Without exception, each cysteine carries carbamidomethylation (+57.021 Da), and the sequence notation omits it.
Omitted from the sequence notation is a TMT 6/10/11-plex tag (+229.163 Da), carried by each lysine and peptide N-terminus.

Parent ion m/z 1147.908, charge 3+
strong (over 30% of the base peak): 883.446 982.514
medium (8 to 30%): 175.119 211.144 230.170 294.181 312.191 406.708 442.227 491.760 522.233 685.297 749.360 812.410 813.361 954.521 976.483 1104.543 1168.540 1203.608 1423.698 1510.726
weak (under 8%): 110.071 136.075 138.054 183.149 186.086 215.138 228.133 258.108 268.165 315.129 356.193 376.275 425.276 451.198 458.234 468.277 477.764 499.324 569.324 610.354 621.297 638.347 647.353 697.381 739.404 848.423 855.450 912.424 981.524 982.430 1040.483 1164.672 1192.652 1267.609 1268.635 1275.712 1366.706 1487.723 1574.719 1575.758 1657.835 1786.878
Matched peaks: 175.12 y1 +R; 451.20 y3 +M[+15.9949]E; 522.23 y4 +A; 685.30 y5 +Y; 813.36 y6 +Q; 912.42 y7 +V; 1040.48 y8 +Q; 1168.54 y9 +Q; 1267.61 y10 +V; 1574.72 y13 +SGY; 468.28 b2 +TH; 569.32 b3 +T; 697.38 b4 +Q; 812.41 b5 +D; 406.71 b5^2+; 883.45 b6 +A; 442.23 b6^2+; 982.51 b7 +V; 491.76 b7^2+; 1192.65 b9 +PL; 647.35 b10^2+ +T; 458.23 y4-CH4SO; 621.30 y5-CH4SO; 749.36 y6-CH4SO; 848.42 y7-CH4SO; 976.48 y8-CH4SO; 1104.54 y9-CH4SO; 1203.61 y10-CH4SO; 1423.70 y12-CH4SO; 1510.73 y13-CH4SO; 638.35 b10-H2O^2+; 855.45 a6; 954.52 a7; 183.15 int(PL-CO); 186.09 int(GQ); 211.14 int(PL); 215.14 int(LT); 228.13 int(VQ); 258.11 int(QE); 268.17 int(AVP); 294.18 int(PLT-H2O); 312.19 int(PLT); 315.13 int(QDA); 356.19 int(VQQ); 425.28 int(PLTL); 610.35 int(PLTLGQ); 110.07 Imm-H; 136.08 Imm-Y; 230.17 cleaved tag
Leading candidate: THTQDAVPLTLGQEFSGYVQQVQYAM[+15.9949]ER (0.99)
Chemical formula: C148[13C]4H234N39[15N]O49S | Intensity explained: 90% | From protein: Fumarate hydratase, mitochondrial (Fh, P14408) | Protein positions: 231-258 | Neutral mass: 3440.702 Da | Order not shown by the fragments: T1-H2, P8-L9, L11-F15, S16-Y18, M26-E27

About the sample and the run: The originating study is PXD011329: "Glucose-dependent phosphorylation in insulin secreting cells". The sample was prepared from Rattus norvegicus. The sample: strain: INS-1E; material: cell lysate; medium: Krebs-Ringer bicarbonate HEPES buffer; extract: TiO2 phosphopeptide-enriched; multiplexed conditions: high glucose 16.7 mM and low glucose 2.5 mM at 5, 30 and 60 min. The sample was digested using trypsin. Data were collected on LTQ Orbitrap Elite.